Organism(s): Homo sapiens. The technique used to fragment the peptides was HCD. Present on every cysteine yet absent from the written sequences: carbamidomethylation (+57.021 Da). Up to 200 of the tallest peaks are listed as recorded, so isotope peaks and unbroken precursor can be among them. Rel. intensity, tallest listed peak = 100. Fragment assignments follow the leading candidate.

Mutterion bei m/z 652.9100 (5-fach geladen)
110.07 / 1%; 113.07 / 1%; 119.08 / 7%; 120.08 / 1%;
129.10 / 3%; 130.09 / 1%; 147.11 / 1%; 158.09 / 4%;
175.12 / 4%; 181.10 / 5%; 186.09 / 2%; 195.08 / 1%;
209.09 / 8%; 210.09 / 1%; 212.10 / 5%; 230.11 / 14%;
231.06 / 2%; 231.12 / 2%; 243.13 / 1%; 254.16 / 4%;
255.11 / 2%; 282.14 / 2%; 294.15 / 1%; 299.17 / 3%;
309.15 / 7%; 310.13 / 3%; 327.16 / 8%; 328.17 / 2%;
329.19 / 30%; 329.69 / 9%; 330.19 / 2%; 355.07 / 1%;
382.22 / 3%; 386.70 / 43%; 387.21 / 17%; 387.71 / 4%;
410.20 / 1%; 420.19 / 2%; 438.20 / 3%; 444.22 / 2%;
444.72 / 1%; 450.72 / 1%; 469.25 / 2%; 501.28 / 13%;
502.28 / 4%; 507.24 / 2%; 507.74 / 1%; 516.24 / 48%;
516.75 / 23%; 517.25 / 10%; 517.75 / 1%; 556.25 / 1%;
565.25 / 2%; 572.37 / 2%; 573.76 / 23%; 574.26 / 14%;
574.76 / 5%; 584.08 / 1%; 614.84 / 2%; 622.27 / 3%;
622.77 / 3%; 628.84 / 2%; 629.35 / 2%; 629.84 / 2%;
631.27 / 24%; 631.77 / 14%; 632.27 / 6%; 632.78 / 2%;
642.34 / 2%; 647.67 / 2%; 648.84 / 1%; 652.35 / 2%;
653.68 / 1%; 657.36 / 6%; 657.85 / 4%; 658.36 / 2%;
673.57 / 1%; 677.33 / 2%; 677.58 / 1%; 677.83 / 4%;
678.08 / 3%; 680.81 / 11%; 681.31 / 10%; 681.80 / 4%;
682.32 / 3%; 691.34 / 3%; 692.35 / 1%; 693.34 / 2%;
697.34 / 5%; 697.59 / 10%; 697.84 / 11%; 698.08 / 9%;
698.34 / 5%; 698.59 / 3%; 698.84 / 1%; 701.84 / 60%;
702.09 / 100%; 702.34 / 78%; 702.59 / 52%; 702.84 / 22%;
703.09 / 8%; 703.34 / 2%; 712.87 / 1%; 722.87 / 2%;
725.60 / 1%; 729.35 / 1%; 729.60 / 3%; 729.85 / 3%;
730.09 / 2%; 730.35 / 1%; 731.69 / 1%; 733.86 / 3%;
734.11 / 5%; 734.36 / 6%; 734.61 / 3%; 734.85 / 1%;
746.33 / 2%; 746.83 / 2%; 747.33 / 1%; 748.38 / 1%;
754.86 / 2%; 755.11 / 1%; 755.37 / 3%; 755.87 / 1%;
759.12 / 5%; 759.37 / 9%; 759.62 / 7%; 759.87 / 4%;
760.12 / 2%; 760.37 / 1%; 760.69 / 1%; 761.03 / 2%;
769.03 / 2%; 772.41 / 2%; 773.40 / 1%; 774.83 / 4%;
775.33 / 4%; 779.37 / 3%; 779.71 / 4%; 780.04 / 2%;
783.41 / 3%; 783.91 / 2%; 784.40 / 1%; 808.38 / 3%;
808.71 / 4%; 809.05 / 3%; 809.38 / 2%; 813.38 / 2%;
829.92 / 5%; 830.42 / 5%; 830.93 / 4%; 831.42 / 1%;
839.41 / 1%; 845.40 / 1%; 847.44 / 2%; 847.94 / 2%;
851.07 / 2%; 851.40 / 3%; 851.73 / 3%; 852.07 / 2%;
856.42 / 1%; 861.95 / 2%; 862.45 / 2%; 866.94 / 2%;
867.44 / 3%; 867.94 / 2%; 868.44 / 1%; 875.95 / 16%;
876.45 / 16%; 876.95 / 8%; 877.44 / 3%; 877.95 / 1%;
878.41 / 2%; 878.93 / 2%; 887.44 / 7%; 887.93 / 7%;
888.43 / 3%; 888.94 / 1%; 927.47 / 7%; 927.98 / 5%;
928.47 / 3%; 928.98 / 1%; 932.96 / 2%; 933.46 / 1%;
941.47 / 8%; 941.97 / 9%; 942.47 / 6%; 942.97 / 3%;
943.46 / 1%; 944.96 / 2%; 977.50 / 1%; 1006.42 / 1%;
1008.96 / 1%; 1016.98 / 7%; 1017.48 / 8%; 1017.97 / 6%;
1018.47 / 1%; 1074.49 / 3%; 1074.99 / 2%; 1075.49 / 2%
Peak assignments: 175.12 -> y1 +R, 501.28 -> y5, 329.19 -> y6++ +R, 386.70 -> y7++ +D, 887.44 -> y8 +D, 444.22 -> y8++, 516.24 -> y10++ +GS, 573.76 -> y11++ +D, 631.27 -> y12++ +D, 680.81 -> y13++ +V, 746.33 -> y14++ +M, 774.83 -> y15++ +G, 779.37 -> y22+++, 808.38 -> y23+++ +S, 158.09 -> y1-NH3, 755.37 -> y7-NH3, 507.24 -> y10-H2O++, 565.25 -> y11-NH3++, 622.27 -> y12-H2O++, 209.09 -> b2-H2O, 438.20 -> b4-H2O, 691.34 -> b6-H2O, 677.83 -> b12-H2O++, 784.40 -> b14-NH3++, 212.10 -> int. AGT-H2O, 230.11 -> int. AGT, 299.17 -> int. LQG, 309.15 -> int. PTQ-H2O, 327.16 -> int. PTQ, 382.22 -> int. QPR, 120.08 -> imm(F), 210.09 -> b2-H2O isotope, 231.12 -> int. AGT isotope, 328.17 -> int. PTQ isotope, 329.69 -> y6++ isotope, 330.19 -> y6++ 2nd isotope, 387.21 -> y7++ isotope, 387.71 -> y7++ 2nd isotope, 444.72 -> y8++ isotope, 502.28 -> y5 isotope, 507.74 -> y10-H2O++ isotope, 516.75 -> y10++ isotope, 517.25 -> y10++ 2nd isotope, 517.75 -> y10++ 3rd isotope, 574.26 -> y11++ isotope, 574.76 -> y11++ 2nd isotope, 622.77 -> y12-H2O++ isotope, 631.77 -> y12++ isotope, 632.27 -> y12++ 2nd isotope, 632.78 -> y12++ 3rd isotope, 681.31 -> y13++ isotope, 681.80 -> y13++ 2nd isotope, 692.35 -> b6-H2O isotope, 746.83 -> y14++ isotope, 747.33 -> y14++ 2nd isotope, 775.33 -> y15++ isotope, 779.71 -> y22+++ isotope, 780.04 -> y22+++ 2nd isotope, 808.71 -> y23+++ isotope, 809.05 -> y23+++ 2nd isotope, 809.38 -> y23+++ 3rd isotope, 888.43 -> y8 isotope
Candidate: EPTQPRQ(+0.98)SGSFRVLQGMVDDGSDDRPAGTR - about even or EPTQPRQSGSFRVLQ(+0.98)GMVDDGSDDRPAGTR - about even
Organism: Homo sapiens